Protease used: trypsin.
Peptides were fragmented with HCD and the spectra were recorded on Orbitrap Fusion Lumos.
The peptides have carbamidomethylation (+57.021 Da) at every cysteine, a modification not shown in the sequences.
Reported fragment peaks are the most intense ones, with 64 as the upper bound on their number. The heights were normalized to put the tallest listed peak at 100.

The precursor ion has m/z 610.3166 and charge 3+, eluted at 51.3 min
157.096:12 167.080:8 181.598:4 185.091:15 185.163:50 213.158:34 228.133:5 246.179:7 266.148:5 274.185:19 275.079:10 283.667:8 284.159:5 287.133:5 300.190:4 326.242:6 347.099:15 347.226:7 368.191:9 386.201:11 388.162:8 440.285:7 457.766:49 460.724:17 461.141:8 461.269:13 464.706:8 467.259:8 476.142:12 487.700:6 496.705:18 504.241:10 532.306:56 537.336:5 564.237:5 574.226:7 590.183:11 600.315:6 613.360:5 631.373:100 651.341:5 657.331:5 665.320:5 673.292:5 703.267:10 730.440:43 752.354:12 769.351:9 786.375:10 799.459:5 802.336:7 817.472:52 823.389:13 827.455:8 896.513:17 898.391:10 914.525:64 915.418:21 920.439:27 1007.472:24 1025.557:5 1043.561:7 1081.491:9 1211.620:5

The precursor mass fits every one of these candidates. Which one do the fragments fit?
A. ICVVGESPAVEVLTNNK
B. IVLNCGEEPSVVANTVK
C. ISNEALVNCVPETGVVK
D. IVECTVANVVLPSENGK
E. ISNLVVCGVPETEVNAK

Option B.

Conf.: high
Fragment matches:
  157.096 int(PS-CO)
  167.080 int(PS-H2O)
  185.091 int(PS)
  185.163 a2
  213.158 b2
  228.133 int(LN)
  246.179 y2
  266.148 int(PSV-H2O)
  275.079 int(NC)
  284.159 int(PSV)
  287.133 int(ANT)
  326.242 b3
  347.099 int(CGE)
  347.226 y3
  386.201 int(VANT)
  388.162 int(LNC)
  440.285 b4
  457.766 y9²⁺
  461.141 int(NCGE)
  461.269 y4
  476.142 int(CGEE)
  532.306 y5
  600.315 b5
  613.360 y6-H2O
  631.373 y6
  657.331 b6
  730.440 y7
  752.354 y14²⁺
  769.351 b7-NH3
  786.375 b7
  799.459 y8-H2O
  817.472 y8
  896.513 y9-H2O
  898.391 b8-NH3
  914.525 y9
  915.418 b8
  1025.557 y10-H2O
  1043.561 y10
  1081.491 b10-H2O
  1211.620 y12-H2O